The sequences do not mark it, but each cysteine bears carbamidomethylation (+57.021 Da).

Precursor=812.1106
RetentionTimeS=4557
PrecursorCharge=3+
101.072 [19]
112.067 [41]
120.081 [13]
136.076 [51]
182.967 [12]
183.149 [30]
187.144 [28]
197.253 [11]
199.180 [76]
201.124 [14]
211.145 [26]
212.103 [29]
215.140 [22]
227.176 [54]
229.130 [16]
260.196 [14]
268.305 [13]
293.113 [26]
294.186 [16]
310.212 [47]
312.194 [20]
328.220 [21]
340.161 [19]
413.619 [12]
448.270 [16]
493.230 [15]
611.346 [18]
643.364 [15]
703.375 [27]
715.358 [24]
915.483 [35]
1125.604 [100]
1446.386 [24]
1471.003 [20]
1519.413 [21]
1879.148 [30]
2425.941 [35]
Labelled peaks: 260.20 (y2), 715.36 (y5), 915.48 (y7), 1125.60 (y9), 227.18 (b2), 328.22 (b3), 643.36 (b6), 310.21 (b3-H2O), 199.18 (a2), 183.15 (internal PI-CO), 187.14 (internal LT-CO), 201.12 (internal LS), 211.15 (internal PI), 212.10 (internal PN), 215.14 (internal LT), 293.11 (internal YE), 340.16 (internal PNQ), 493.23 (internal TVYE), 101.07 (imm Q), 136.08 (imm Y)
Likeliest peptide: LLTLSDVIDPNQPITVYEYIK
Assignment confidence: 90%
Other contenders: nothing close
Molecular formula: C113H180N24O35
Monoisotopic mass: 2433.3043 Da
Protein: Basic membrane protein (TPE_2259, S6A1J5)
Location: 294-314
Stretches of unproven order: L4-D6, V7-Q12, P13-I14, T15-V16, Y17-Y19, I20-K21

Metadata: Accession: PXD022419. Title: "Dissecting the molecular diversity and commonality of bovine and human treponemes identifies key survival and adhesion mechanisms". Recorded for this sample: organism: Treponema pedis; material: cell pellet. Digestion: trypsin. The experiment used Q Exactive as its mass spectrometer.